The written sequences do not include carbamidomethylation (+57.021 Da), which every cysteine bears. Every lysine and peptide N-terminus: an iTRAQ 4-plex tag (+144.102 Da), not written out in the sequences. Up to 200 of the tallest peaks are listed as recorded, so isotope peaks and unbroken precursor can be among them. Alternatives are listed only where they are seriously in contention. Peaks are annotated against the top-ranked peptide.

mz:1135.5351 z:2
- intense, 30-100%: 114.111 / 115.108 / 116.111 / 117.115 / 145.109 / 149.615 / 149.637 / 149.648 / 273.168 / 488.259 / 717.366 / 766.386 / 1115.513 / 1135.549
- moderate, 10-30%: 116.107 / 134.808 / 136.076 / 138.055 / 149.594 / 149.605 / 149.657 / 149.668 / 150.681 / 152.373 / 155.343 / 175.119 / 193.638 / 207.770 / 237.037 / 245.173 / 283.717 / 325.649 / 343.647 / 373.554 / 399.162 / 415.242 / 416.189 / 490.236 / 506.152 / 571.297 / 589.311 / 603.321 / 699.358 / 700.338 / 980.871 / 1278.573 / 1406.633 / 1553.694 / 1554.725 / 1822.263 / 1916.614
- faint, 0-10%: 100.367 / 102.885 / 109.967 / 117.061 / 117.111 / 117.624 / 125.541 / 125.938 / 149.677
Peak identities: 175.119 [y1] | 490.236 [y5] | 603.321 [y6] | 766.386 [y7] | 1115.513 [y10] | 1278.573 [y11] | 1406.633 [y12] | 1553.694 [y13] | 273.168 [b1] | 488.259 [b3] | 589.311 [b4] | 717.366 [b5] | 416.189 [y4-NH3] | 571.297 [b4-H2O] | 699.358 [b5-H2O] | 700.338 [b5-NH3] | 245.173 [a1] | 136.076 [Y immonium] | 145.109 [whole tag] | 114.111 [tag reporter] | 115.108 [tag reporter] | 116.107 [tag reporter] | 116.111 [tag reporter] | 117.111 [tag reporter] | 117.115 [tag reporter]
Top candidate: QTNTQFQYGYEYLGNSGR, probability 99%
Elemental formula: C97[13C]3H144N27[15N]O33
Mass error: +1.5 ppm
Intensity explained: 59%
Backbone bonds with an ion: 11 of 17
Protein match: Dynein axonemal heavy chain 2 (Dnah2, P0C6F1)
Location: 1787-1804
Species: Mus musculus

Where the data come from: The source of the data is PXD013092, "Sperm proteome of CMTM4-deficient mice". The sample originates from Mus musculus. Conditions of this sample: material: sperm; itraq mix: Cmtm4 knockout and wild type. The digestion used trypsin. Analysis was carried out on Q Exactive.